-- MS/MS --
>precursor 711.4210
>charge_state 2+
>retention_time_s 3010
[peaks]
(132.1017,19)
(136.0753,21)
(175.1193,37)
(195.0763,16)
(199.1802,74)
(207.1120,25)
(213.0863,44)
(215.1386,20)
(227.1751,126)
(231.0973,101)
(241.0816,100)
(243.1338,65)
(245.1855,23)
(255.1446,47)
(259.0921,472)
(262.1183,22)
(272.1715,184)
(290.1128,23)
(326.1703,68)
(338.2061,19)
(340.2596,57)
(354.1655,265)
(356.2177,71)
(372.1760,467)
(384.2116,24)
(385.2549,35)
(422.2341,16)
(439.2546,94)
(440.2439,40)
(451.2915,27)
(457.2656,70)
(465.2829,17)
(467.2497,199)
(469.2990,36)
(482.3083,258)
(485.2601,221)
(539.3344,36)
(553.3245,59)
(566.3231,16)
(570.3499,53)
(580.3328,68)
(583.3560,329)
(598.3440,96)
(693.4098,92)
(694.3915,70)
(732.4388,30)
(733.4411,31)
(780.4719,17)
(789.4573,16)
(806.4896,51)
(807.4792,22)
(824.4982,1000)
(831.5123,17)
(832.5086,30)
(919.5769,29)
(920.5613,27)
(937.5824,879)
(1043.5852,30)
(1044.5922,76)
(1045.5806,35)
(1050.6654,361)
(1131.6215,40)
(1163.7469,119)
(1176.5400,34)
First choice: EELLLLQTPIPR - 0.99
Modifications: none | Elemental formula: C65H112N16O19 | Neutral mass: 1420.827 Da | Stretches of unproven order: L6-Q7
Fragment assignments: 824.4982 is y7; 937.5824 is y8; 259.0921 is b2; 372.1760 is b3; 1050.6654 is y9; 583.3560 is y5; 354.1655 is b3-H2O; 482.3083 is y4; 485.2601 is b4; 467.2497 is b4-H2O; 272.1715 is y2; 227.1751 is int(LL); 1163.7469 is y10; 231.0973 is a2; 241.0816 is b2-H2O; 598.3440 is b5; 199.1802 is int(LL-CO); 356.2177 is int(ELL); 457.2656 is a4; 694.3915 is y6-NH3; 580.3328 is b5-H2O; 243.1338 is int(EL); 340.2596 is int(LLL); 570.3499 is a5; 806.4896 is y7-H2O; 255.1446 is y2-NH3; 175.1193 is y1; 469.2990 is y8^2; 385.2549 is y3; 919.5769 is y8-H2O; 920.5613 is y8-NH3; 807.4792 is y7-NH3; 215.1386 is int(EL-CO); 338.2061 is int(ELL-H2O); 465.2829 is y4-NH3

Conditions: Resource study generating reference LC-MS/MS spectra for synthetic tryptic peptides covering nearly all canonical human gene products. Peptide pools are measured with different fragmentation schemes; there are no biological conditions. Recorded for this sample: run type: standard. Fragmentation used: HCD. Sample: chemically synthesised peptides.